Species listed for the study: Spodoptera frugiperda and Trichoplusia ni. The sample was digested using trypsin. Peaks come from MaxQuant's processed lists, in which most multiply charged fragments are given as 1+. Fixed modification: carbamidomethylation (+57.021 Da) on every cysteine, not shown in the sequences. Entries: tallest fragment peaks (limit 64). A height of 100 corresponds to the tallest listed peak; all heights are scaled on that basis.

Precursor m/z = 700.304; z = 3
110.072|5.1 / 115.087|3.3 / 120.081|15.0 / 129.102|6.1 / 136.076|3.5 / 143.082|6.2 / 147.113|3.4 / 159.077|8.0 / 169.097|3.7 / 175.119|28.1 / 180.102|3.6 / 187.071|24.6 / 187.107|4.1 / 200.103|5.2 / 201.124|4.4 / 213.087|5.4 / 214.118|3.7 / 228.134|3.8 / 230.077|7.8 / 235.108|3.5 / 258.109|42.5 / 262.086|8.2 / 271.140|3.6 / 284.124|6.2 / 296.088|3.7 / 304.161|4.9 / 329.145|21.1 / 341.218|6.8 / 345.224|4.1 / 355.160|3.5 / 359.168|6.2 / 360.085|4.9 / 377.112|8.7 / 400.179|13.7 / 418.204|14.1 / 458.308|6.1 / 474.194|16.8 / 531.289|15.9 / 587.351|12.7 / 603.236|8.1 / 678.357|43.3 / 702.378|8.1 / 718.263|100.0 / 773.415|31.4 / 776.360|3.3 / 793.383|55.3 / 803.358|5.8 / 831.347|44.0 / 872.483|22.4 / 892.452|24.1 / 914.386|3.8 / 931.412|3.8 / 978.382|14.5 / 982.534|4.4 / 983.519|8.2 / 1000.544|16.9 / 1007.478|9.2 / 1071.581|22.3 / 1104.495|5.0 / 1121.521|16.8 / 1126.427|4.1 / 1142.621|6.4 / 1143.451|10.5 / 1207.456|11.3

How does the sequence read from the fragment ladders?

The precursor ion (m/z 700.304, charge 3+) has a neutral mass of 2097.890 Da.

y ladder, starting at 19.018 for water plus a proton, read from the C-terminus:
y1 175.119: +156.101 = R
y2 304.161: +129.042 = E
y3 418.204: +114.043 = N
y4 531.289: +113.085 = L/I
y5 678.357: +147.068 = F
y6 793.383: +115.026 = D
y7 892.452: +99.069 = V
y8 1007.478: +115.026 = D
y9 1121.521: +114.043 = N
From the end of the y ladder to the whole peptide (MH+): 977.38 = a gap (residues unknown)

b series, read from the N-terminus, starting from a proton (1.007):
b(n) 359.168: +358.161 = a gap (residues unknown)
b(n) 474.194: +115.026 = D
b(n) 603.236: +129.042 = E
b(n) 718.263: +115.027 = D
b(n) 831.347: +113.084 = L/I
b(n) 978.382: +147.035 = M(+15.99)
b(n) 1207.456: +229.074 = possibly D + N (order not shown)

Partial sequence: <358.161>DEDLM[+15.9949]NDVDFLNER. L is written for L/I.

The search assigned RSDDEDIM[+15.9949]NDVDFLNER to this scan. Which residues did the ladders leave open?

RSD accounts for the 358.161 gap (calc. 358.160).
Total: 2097.891 Da calculated, 2097.890 Da from the precursor.

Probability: 99%
What each peak is:
175.119: y1
304.161: y2
418.204: y3
531.289: y4
678.357: y5
793.383: y6
892.452: y7
1007.478: y8
1121.521: y9
359.168: b3
474.194: b4
603.236: b5
718.263: b6
831.347: b7
978.382: b8
1207.456: b10
776.360: y6-NH3
1104.495: y9-NH3
914.386: b8-CH4SO
1143.451: b10-CH4SO
803.358: a7
228.134: internal LN
230.077: internal ND
262.086: internal M[+15.9949]N
329.145: internal NDV
377.112: internal M[+15.9949]ND
120.081: imm(F)